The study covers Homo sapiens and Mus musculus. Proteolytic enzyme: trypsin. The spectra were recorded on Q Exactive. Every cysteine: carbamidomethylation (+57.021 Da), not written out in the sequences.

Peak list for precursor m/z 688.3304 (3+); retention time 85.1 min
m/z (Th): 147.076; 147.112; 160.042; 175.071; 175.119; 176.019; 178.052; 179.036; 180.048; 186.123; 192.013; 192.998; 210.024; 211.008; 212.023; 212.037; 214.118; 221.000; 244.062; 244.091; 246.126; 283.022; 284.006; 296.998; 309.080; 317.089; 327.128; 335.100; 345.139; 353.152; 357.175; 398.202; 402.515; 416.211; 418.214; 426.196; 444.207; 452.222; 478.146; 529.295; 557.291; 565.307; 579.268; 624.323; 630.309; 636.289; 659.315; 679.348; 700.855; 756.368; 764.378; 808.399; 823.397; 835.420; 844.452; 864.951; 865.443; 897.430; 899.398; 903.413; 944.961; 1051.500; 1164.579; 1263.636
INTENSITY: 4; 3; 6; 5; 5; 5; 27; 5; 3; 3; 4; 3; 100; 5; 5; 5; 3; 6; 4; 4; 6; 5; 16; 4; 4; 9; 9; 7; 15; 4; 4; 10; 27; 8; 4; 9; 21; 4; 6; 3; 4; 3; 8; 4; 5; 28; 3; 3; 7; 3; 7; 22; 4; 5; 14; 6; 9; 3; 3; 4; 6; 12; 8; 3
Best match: SSCISQHVISEAKGPCFR, probability 99%
Explained intensity: 32%
Cleavages seen: 13 of 17
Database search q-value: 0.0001
Protein match: Latent-transforming growth factor beta-binding protein 4 (LTBP4, Q8N2S1)
Position in protein: 394-411
Protein's organism: Homo sapiens
Residues the ladder does not order: S5-Q6, S10-E11, P15-F17
Ions assigned: [(147.076, "a2+"), (175.071, "b2+"), (175.119, "y1+"), (317.089, "b3-H2O+"), (335.100, "b3+"), (353.152, "internal-SQH"), (416.211, "internal-SEAK"), (418.214, "y7++"), (452.222, "internal-SQHV"), (579.268, "y4+"), (630.309, "y16+++"), (636.289, "y5+"), (659.315, "y17+++"), (700.855, "y12++"), (756.368, "y13-NH3++"), (764.378, "y6+"), (808.399, "y14++"), (835.420, "y7+"), (864.951, "y15++"), (899.398, "b8+"), (944.961, "y16++"), (1051.500, "y9+"), (1164.579, "y10+"), (1263.636, "y11+")]